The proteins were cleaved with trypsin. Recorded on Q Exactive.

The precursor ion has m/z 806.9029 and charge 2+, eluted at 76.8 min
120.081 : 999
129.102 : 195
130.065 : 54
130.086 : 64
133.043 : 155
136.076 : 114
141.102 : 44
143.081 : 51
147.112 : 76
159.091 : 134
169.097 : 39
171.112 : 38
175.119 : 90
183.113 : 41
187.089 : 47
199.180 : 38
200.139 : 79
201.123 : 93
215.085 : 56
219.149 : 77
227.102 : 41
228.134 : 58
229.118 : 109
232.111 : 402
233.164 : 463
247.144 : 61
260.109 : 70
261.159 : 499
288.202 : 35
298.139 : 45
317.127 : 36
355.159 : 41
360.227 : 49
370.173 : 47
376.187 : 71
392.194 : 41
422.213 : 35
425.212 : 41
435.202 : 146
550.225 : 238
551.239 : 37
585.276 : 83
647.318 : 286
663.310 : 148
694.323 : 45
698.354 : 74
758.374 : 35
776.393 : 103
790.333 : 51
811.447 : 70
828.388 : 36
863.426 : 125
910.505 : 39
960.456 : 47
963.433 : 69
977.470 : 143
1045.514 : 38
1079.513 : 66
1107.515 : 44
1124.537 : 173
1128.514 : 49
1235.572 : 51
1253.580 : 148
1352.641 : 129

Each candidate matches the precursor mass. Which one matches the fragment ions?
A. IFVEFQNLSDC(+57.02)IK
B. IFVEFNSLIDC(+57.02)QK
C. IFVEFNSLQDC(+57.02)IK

B
Matched b and y ions stand at 8 for A, 12 for B and 10 for C.

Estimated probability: 99%
Explained peaks: 120.081 is immonium F; 129.102 is y1-H2O; 130.086 is y1-NH3; 133.043 is immonium C(cam); 147.112 is y1; 183.113 is internal-SL-H2O; 201.123 is internal-SL; 219.149 is internal-FV-CO; 229.118 is internal-VE; 233.164 is a2; 247.144 is internal-FV; 261.159 is b2; 360.227 is b3; 376.187 is internal-FVE; 435.202 is y3; 550.225 is y4; 663.310 is y5; 776.393 is y6; 863.426 is y7; 977.470 is y8; 1107.515 is y9-NH3; 1124.537 is y9; 1235.572 is y10-H2O; 1253.580 is y10; 1352.641 is y11